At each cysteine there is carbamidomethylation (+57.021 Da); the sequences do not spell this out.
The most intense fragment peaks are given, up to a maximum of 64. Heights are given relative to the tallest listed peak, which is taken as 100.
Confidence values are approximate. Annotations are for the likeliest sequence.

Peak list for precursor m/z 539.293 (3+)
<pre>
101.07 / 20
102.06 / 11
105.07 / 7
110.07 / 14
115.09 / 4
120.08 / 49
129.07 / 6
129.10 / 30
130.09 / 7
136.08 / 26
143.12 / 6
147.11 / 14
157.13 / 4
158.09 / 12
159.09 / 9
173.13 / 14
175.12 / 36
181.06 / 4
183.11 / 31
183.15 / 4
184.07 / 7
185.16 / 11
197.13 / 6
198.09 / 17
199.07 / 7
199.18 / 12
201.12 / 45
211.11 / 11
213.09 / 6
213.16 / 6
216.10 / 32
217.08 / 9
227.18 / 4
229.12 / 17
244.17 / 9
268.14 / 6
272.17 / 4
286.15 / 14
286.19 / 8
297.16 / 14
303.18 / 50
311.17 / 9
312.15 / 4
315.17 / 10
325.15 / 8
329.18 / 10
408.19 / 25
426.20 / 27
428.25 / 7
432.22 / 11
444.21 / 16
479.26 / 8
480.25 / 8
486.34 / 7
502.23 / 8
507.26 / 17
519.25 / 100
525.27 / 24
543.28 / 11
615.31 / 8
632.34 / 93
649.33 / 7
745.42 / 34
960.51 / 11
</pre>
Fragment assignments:
519.25	y4
632.34	y5
303.18	y2
201.12	a2
175.12	y1
745.42	y6
216.10	internal-NT
426.20	b4-H2O
525.27	b5-H2O
101.07	immonium Q
198.09	internal-NT-H2O
229.12	b2
444.21	b4
286.15	y2-NH3
199.18	internal-II-CO
158.09	y1-NH3
102.06	a1
543.28	b5
960.51	y8
185.16	internal-VL-CO
211.11	b2-H2O
432.22	y3
315.17	a3
329.18	internal-LSQ
217.08	internal-SE
311.17	internal-LSQ-H2O
502.23	y4-NH3
325.15	b3-H2O
615.31	y5-NH3
199.07	internal-SE-H2O
213.16	internal-VL
227.18	internal-II
Peptide call: EVNTVLSQIISEQR 0.99
Modifications: none; Monoisotopic mass: 1614.8577 Da; Matched intensity: 65%; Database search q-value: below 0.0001; Residues whose order the peaks leave open: E1-V2, N3-T4, S7-Q8

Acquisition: In terms of species, the sample is from Neurospora crassa. Experimental condition: strain: FGSC 2489; genotype: wild type; medium: Vogel's salts, pre-grown on 2% sucrose; treatment: D-galacturonic acid + L-rhamnose; dose: 1 mM each; time: 2 minute. Protein digestion was performed with trypsin. Data were collected on Q Exactive.